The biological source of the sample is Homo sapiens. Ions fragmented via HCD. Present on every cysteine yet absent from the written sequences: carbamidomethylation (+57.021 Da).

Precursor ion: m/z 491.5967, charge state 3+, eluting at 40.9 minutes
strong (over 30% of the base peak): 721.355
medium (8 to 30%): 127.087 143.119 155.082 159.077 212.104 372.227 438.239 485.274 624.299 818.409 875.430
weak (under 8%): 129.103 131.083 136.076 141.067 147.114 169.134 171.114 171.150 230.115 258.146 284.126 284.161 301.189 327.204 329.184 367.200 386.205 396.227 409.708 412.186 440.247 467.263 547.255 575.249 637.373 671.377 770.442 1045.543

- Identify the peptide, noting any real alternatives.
  1. ASAVVGLGPPGEAGYK	confident, 99%

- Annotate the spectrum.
  internal-GP-CO 127.087, y(1)-H2O 129.103, a(2) 131.083, imm. Y 136.076, b(2)-H2O 141.067, internal-AV-CO 143.119, y(1) 147.114, internal-GP 155.082, b(2) 159.077, internal-AV 171.114, b(3)-H2O 212.104, b(3) 230.115, internal-SAV 258.146, internal-PGE 284.126, a(4) 301.189, internal-AVVG 327.204, b(4) 329.184, y(3) 367.200, y(8)²⁺ 409.708, internal-PGEAG 412.186, y(4) 438.239, b(6)-H2O 467.263, b(6) 485.274, internal-PGEAGY 575.249, y(6) 624.299, b(8)-H2O 637.373, y(7) 721.355, y(8) 818.409, y(9) 875.430, y(11) 1045.543

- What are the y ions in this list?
  y1, y3, y4, y6, y7, y8, y9 and y11.

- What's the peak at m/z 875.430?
  m/z 875.430 represents y(9), namely the last 9 residues (GPPGEAGYK), charge 1+.

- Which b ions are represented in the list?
  b2, b3, b4 and b6.

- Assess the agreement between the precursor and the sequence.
  Theoretical m/z 491.5963; mass error +0.8 ppm.